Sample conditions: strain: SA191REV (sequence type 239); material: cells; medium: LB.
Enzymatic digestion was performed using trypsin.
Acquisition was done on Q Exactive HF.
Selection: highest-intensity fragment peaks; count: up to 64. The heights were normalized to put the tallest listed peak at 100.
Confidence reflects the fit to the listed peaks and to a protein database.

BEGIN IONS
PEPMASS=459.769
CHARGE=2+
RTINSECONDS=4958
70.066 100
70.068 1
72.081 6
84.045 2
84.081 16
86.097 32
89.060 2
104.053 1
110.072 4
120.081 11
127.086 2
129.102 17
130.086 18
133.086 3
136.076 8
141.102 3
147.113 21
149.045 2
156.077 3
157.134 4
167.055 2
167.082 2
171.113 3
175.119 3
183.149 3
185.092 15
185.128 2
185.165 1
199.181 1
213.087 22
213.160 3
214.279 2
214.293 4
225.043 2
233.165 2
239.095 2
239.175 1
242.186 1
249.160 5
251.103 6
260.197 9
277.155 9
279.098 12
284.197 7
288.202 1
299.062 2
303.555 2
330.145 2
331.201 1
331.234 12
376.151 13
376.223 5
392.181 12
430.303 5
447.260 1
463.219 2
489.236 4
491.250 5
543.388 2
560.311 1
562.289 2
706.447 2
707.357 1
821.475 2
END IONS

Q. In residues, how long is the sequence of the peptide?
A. The peptide is 8 residues long.

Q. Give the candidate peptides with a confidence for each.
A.
1) PDYLVALK	99%

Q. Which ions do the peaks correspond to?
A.
imm. P 70.066
imm. V 72.081
imm. K-NH3 84.081
imm. L/I 86.097
y1-H2O 129.102
y1-NH3 130.086
imm. Y 136.076
y1 147.113
internal-AL-CO 157.134
internal-VA 171.113
a2 185.092
internal-AL 185.128
internal-LV-CO 185.165
b2 213.087
internal-LV 213.160
y2-H2O 242.186
internal-YL-CO 249.160
internal-DY-CO 251.103
y2 260.197
internal-YL 277.155
internal-DY 279.098
internal-LVA 284.197
y3 331.234
b3 376.151
internal-YLV 376.223
internal-DYL 392.181
y4 430.303
internal-YLVA 447.260
b4 489.236
internal-DYLV 491.250
y5 543.388
y6 706.447
y7 821.475

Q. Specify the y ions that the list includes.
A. y1, y2, y3, y4, y5, y6 and y7.

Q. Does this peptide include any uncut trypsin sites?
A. The peptide contains none.

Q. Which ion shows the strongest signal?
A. The annotation at m/z 70.066 is imm. P, which stands for the immonium ion of proline.

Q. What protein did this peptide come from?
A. Demethylmenaquinone methyltransferase (menG, P67061), residues 130 to 137.